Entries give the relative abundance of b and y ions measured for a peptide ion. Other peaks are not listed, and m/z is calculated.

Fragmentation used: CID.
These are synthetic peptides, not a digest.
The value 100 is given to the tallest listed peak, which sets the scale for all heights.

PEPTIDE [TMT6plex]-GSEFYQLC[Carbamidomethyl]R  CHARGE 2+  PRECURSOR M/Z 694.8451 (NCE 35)
287.192	7	b1
335.150	5	y2
374.224	12	b2
448.234	8	y3
503.266	54	b3
576.292	10	y4
650.335	82	b4
739.356	20	y5
813.398	50	b5
886.424	56	y6
941.457	100	b6
1015.467	12	y7
1054.541	51	b7
1102.499	14	y8
1214.571	29	b8

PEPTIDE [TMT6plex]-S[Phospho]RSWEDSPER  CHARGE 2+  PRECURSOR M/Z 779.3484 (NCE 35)
397.169	2	b1
401.214	5	y3
488.246	100	y4
535.729	2	b6(2+)
553.270	2	b2
579.245	2	b7(2+)
603.273	10	y5
627.771	2	b8(2+)
640.302	1	b3
692.293	2	b9(2+)
918.395	3	y7
955.424	5	b5
1005.427	4	y8
1070.451	44	b6
1161.528	1	y9
1383.578	5	b9

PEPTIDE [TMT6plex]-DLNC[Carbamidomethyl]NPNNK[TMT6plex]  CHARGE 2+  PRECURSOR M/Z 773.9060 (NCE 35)
345.197	42	b1
351.211	1	y4(2+)
376.276	26	y1
458.281	28	b2
488.248	4	y6(2+)
490.319	15	y2
545.269	10	y7(2+)
572.324	30	b3
601.811	4	y8(2+)
604.362	5	y3
701.414	100	y4
732.355	32	b4
815.457	24	y5
846.398	59	b5
943.451	4	b6
975.488	24	y6
1057.493	17	b7
1089.531	64	y7
1171.536	37	b8
1202.615	36	y8

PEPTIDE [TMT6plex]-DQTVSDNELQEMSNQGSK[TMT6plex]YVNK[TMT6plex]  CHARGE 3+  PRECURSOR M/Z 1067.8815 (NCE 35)
345.197	7	b1
376.276	26	y1
376.729	5	y4(2+)
473.256	25	b2
490.319	25	y2
555.358	4	y5(2+)
574.303	16	b3
589.387	17	y3
598.874	12	y6(2+)
627.385	22	y7(2+)
673.372	25	b4
691.414	19	y8(2+)
748.435	21	y9(2+)
752.450	24	y4
760.404	22	b5
791.951	27	y10(2+)
857.472	47	y11(2+)
875.431	92	b6
921.993	17	y12(2+)
986.022	20	y13(2+)
989.474	26	b7
1042.564	32	y14(2+)
1107.085	9	y15(2+)
1109.708	8	y5
1118.516	33	b8
1164.107	100	y16(2+)
1196.740	13	y6
1221.620	5	y17(2+)
1225.597	27	b18(2+)
1231.600	32	b9
1253.762	30	y7
1265.136	51	y18(2+)
1307.129	5	b19(2+)
1314.671	25	y19(2+)
1356.663	14	b20(2+)
1359.659	14	b10
1365.194	17	y20(2+)
1381.820	12	y8
1413.684	28	b21(2+)
1429.224	16	y21(2+)
1488.702	25	b11
1495.863	10	y9
1582.895	13	y10
1619.742	8	b12
1706.774	3	b13
1713.936	4	y11
1820.817	2	b14
1842.978	5	y12
1948.876	5	b15

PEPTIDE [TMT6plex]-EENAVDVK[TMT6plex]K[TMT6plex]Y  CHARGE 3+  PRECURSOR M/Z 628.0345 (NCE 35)
359.213	5	b1
448.802	4	y3(2+)
488.255	6	b2
498.336	100	y4(2+)
539.339	6	y2
555.850	8	y5(2+)
602.298	4	b3
605.384	5	y6(2+)
640.903	3	y7(2+)
672.382	7	b8(2+)
673.335	8	b4
697.924	11	y8(2+)
762.445	11	y9(2+)
772.404	10	b5
887.431	54	b6
896.597	2	y3
986.499	2	b7
995.665	2	y4
1110.692	2	y5

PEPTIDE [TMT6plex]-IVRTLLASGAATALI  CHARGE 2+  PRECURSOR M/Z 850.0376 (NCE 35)
343.254	3	b1
442.323	3	b2
498.842	1	b7(2+)
542.358	1	b8(2+)
570.869	33	b9(2+)
598.424	2	b3
606.387	11	b10(2+)
641.906	19	b11(2+)
678.914	6	y14(2+)
692.430	34	b12(2+)
699.471	3	b4
703.398	2	y8
727.948	98	b13(2+)
774.436	3	y9
784.490	100	b14(2+)
812.556	6	b5
925.640	6	b6
996.677	6	b7
1083.709	3	b8
1140.730	2	b9
1211.767	6	b10
1257.753	3	y13
1282.804	5	b11
1356.821	2	y14
1383.852	2	b12
1454.889	4	b13